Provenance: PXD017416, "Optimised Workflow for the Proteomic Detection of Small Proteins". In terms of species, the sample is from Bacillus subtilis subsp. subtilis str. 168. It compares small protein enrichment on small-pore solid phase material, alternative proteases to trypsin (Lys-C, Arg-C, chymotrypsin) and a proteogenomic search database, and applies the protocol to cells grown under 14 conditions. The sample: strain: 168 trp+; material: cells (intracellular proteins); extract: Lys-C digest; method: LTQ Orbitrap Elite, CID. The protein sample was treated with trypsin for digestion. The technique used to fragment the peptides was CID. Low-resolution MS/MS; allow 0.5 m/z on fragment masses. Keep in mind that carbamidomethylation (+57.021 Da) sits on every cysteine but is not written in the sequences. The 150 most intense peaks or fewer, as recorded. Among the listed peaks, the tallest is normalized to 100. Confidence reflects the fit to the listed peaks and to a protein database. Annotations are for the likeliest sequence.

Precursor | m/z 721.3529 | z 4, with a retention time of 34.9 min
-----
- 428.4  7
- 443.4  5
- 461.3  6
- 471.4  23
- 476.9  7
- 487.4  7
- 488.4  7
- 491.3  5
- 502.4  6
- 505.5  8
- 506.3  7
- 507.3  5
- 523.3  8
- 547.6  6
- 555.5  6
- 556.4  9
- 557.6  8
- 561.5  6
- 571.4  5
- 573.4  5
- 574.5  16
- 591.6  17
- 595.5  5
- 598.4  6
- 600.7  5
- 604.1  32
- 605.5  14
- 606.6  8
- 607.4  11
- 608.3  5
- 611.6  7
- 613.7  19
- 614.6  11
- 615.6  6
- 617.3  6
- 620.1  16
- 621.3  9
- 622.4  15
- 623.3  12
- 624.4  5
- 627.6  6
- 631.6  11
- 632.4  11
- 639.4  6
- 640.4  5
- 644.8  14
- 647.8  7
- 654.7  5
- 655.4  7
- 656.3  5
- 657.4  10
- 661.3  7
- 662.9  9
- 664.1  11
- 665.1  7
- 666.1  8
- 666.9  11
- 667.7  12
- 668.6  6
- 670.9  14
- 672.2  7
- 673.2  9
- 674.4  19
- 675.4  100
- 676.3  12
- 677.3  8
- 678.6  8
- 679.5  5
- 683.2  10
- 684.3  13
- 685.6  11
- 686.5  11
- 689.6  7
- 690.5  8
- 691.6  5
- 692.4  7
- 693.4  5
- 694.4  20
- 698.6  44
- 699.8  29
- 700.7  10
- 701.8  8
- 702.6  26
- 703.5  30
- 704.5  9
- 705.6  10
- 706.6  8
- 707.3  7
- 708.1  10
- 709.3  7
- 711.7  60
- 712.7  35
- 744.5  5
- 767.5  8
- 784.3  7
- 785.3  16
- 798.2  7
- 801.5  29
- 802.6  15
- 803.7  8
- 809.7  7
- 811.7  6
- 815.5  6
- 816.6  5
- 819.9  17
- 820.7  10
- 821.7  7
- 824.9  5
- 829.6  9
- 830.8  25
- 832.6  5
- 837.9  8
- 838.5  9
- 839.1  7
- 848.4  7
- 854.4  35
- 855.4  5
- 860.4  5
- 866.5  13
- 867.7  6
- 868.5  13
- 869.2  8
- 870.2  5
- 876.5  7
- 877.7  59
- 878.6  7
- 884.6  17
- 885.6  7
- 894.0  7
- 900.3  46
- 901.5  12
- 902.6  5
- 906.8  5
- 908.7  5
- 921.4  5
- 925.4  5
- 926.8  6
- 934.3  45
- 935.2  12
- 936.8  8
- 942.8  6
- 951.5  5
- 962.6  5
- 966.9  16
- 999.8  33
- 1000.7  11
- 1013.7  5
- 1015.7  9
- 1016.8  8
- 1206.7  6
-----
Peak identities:
491.3 y5
962.6 y9
1206.7 y11
604.1 y11++
819.9 y15++
877.7 y16++
934.3 y17++
999.8 y18++
854.4 y24+++
698.6 b7
785.3 b8
884.6 b9
1015.7 b10
622.4 b12++
838.5 b16++
686.5 y7-H2O
866.5 b9-H2O
867.7 b9-H2O isotope
885.6 b9 isotope
Assignment: AIHAGFTSVMIDASHHPFEENVATTAK with an M+1 precursor [probable]
Modifications: none
Explained intensity: 22%
Bond coverage: 10 of 26
Source protein: Probable fructose-bisphosphate aldolase (fbaA, P13243)
Residues: 96-122
Neutral mass: 2881.382 Da (M+1 peak)
Order taken from the database: A1-H3, A4-T7, A13-H16, P17-F18, E19-V22, A23-K27